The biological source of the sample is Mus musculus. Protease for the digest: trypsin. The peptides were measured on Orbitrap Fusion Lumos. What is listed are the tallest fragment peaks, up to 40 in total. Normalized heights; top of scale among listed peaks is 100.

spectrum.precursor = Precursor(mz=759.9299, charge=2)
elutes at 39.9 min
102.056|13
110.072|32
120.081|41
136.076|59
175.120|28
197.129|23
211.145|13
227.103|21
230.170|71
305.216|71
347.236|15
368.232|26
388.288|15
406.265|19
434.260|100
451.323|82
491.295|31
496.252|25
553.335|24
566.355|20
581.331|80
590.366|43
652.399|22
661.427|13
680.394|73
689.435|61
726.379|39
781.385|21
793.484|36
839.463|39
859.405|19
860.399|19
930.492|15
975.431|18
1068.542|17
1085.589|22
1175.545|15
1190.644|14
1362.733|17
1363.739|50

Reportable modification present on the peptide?
Yes, the peptide carries a TMTpro tag on the N-terminus, carbamidomethylation on C5 and a TMTpro tag on K7.

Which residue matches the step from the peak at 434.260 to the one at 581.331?
The two peaks differ by 147.071; this matches phenylalanine (F), residue mass 147.068.

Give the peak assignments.
102.06 -> E immonium | 120.08 -> F immonium | 305.22 -> tag ion | 406.27 -> a1 | 434.26 -> b1 | 451.32 -> y1 | 553.34 -> a2 | 566.36 -> y2 | 581.33 -> b2 | 652.40 -> a3 | 680.39 -> b3 | 726.38 -> y3 | 793.48 -> b4 | 839.46 -> y4 | 1068.54 -> b6 | 1085.59 -> y6

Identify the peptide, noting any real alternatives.
[TMTpro]-EFVLC[Carbamidomethyl]DK[TMTpro], 99%

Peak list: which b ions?
b1, b2, b3, b4 and b6.

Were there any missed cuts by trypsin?
No, none.

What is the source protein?
SWI/SNF-related matrix-associated actin-dependent regulator of chromatin subfamily D member 1 (Smarcd1, Q61466), residues 335 to 341.

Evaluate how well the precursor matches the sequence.
The computed m/z is 759.9277; the error is therefore +2.9 ppm.